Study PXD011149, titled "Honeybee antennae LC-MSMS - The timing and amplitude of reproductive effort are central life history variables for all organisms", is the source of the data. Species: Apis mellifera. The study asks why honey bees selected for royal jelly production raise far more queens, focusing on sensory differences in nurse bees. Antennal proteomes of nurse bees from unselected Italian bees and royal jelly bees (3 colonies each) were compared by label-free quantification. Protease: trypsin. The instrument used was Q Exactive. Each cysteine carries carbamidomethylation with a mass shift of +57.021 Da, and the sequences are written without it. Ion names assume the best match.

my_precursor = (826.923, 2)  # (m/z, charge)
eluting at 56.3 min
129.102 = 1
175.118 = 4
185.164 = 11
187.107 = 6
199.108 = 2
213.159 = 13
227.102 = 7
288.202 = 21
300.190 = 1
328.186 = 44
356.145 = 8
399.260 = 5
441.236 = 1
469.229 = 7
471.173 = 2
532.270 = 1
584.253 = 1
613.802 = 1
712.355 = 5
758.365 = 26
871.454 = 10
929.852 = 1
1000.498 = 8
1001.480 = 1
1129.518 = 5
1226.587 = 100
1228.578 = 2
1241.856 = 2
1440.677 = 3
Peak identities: y1 = 175.118, y2 = 288.202, y4 = 532.270, y6 = 758.365, y7 = 871.454, y8 = 1000.498, y9 = 1129.518, y10 = 1226.587, y10 2+ = 613.802, y12 = 1440.677, b2 = 213.159, b3 = 328.186, a2 = 185.164, a3 = 300.190, int. PE-CO = 199.108, int. PE = 227.102, int. PEE = 356.145, int. PEEL = 469.229, int. PEED = 471.173, int. PEEDI = 584.253
What it could be:
1. VLDVPEELPEEDIR (99%)
Modifications: none | Elemental formula: C72H117N17O27 | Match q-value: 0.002 | From protein: Uncharacterized protein LOC724773 (724773, A0A7M7LKH1) | Location: 137-150 | Precursor neutral mass: 1651.831 Da